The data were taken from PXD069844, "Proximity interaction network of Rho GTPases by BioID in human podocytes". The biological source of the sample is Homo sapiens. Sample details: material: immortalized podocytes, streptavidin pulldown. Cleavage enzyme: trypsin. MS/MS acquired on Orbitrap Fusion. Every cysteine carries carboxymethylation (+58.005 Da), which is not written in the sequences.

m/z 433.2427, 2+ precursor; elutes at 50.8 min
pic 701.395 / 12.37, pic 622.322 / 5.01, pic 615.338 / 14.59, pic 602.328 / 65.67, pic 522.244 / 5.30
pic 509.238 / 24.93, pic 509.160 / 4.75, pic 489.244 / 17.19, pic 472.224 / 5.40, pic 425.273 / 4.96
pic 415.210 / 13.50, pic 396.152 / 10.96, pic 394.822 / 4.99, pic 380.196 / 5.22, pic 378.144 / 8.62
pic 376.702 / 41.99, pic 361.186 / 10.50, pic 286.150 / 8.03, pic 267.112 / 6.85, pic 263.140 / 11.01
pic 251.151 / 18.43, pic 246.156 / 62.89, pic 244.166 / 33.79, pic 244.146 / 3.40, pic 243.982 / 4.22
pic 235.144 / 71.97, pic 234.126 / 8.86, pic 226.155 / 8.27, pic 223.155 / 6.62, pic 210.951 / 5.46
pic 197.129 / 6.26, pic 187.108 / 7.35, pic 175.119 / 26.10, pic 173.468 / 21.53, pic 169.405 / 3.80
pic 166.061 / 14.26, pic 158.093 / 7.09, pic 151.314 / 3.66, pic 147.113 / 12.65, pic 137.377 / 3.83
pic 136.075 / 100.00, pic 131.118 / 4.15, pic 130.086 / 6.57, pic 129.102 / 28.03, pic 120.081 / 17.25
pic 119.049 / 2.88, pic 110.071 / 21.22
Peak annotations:
| m/z | ion |
|---|---|
| 147.113 | y1 +K |
| 244.166 | y2 +P |
| 615.338 | y5 +EEL |
| 376.702 | y6^2+ +H |
| 251.151 | b2 +IH |
| 380.196 | b3 +E |
| 509.238 | b4 +E |
| 622.322 | b5 +L |
| 129.102 | y1-18 |
| 130.086 | y1-17 |
| 226.155 | y2-18 |
| 223.155 | a2 |
| 378.144 | int(HEE-18) |
| 396.152 | int(HEE) |
| 110.071 | immonium H |
Best hit: IHEELPK, probability 99%
Mods: none; Elemental formula: C39H64N10O12; Monoisotopic mass: 864.4705 Da; Share of listed intensity explained: 31%; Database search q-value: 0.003; Protein: Guanine nucleotide-binding protein-like 3 (GNL3, Q9BVP2); Position in protein: 469-475; Organism: Homo sapiens; Precursor neutral mass: 864.471 Da; Cleavage: one end was not made by the enzyme